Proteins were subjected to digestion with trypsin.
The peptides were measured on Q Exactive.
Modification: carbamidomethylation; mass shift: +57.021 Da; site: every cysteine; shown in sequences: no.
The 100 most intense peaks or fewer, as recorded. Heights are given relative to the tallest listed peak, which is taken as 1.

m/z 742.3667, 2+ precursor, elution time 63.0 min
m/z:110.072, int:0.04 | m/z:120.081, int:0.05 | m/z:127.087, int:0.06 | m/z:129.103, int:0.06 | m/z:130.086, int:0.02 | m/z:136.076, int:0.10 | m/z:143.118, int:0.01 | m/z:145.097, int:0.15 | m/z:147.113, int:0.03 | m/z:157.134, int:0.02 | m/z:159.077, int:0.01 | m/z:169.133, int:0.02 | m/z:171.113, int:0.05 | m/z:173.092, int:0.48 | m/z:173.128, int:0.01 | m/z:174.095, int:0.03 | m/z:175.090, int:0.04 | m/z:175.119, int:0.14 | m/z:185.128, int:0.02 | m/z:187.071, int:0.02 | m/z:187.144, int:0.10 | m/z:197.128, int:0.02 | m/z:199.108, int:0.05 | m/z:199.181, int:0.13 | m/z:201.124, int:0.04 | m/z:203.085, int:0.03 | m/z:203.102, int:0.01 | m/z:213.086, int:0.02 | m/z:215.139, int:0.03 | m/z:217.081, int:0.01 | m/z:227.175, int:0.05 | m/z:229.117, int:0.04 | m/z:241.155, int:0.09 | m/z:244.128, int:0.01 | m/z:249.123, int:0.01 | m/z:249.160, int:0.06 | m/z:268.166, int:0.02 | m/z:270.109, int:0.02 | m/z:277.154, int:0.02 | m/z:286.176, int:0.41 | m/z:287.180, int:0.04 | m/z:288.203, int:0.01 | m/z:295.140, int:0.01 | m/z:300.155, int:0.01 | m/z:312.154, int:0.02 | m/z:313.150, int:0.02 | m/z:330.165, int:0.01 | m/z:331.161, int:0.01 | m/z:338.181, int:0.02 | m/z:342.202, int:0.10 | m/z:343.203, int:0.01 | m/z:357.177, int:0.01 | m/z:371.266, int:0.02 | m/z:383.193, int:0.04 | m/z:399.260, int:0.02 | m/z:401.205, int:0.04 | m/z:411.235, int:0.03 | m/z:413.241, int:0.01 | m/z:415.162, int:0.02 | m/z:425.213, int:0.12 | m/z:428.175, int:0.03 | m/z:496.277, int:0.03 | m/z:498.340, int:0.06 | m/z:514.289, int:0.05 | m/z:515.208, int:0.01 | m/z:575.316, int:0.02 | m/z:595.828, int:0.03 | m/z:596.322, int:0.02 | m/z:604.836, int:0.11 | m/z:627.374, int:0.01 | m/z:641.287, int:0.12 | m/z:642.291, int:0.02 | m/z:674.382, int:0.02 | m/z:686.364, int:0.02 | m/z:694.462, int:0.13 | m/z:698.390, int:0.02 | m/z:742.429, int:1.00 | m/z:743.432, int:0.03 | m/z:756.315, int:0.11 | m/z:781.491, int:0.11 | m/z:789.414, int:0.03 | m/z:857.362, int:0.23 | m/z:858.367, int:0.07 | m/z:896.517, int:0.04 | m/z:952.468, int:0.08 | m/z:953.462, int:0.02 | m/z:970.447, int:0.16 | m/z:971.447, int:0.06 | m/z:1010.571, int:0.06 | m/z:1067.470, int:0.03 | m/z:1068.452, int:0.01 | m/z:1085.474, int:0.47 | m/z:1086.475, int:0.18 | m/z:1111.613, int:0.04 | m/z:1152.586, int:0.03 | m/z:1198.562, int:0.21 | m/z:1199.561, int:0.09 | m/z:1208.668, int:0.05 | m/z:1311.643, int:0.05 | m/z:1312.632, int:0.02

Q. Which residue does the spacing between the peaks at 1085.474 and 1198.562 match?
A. That is a gap of 113.088, so it matches leucine or isoleucine (L/I) (residue mass 113.084).

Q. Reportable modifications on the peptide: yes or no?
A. Negative.

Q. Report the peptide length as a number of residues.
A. It has 13 residues.

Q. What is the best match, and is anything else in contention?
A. {"TALIDLTDTDSYR": "99%"}

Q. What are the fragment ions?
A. 136.076 -> Imm-Y, 145.097 -> a_2, 157.134 -> internal-AL-CO, 173.092 -> b_2, 174.095 -> b_2 isotope, 175.119 -> y_1, 185.128 -> internal-AL, 187.144 -> internal-LT-CO, 197.128 -> internal-LT-H2O, 199.181 -> internal-LI-CO, 201.124 -> internal-ID-CO, 215.139 -> internal-LT, 217.081 -> internal-TD, 227.175 -> internal-LI, 229.117 -> internal-ID, 268.166 -> b_3-H2O, 286.176 -> b_3, 287.180 -> b_3 isotope, 312.154 -> internal-DLT-H2O, 330.165 -> internal-DLT, 338.181 -> y_2, 342.202 -> internal-LID, 343.203 -> internal-LID isotope, 371.266 -> a_4, 399.260 -> b_4, 413.241 -> internal-ALID, 425.213 -> y_3, 496.277 -> b_5-H2O, 514.289 -> b_5, 627.374 -> b_6, 641.287 -> y_5, 642.291 -> y_5 isotope, 756.315 -> y_6, 857.362 -> y_7, 858.367 -> y_7 isotope, 970.447 -> y_8, 971.447 -> y_8 isotope, 1067.470 -> y_9-H2O, 1068.452 -> y_9-NH3, 1085.474 -> y_9, 1086.475 -> y_9 isotope, 1198.562 -> y_10, 1199.561 -> y_10 isotope, 1311.643 -> y_11

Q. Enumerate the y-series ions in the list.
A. y1, y2, y3, y5, y6, y7, y8, y9, y10 and y11.

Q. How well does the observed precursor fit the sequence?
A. Since the calculated m/z is 742.3674, the error works out to -0.9 ppm.

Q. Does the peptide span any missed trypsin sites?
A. No, none.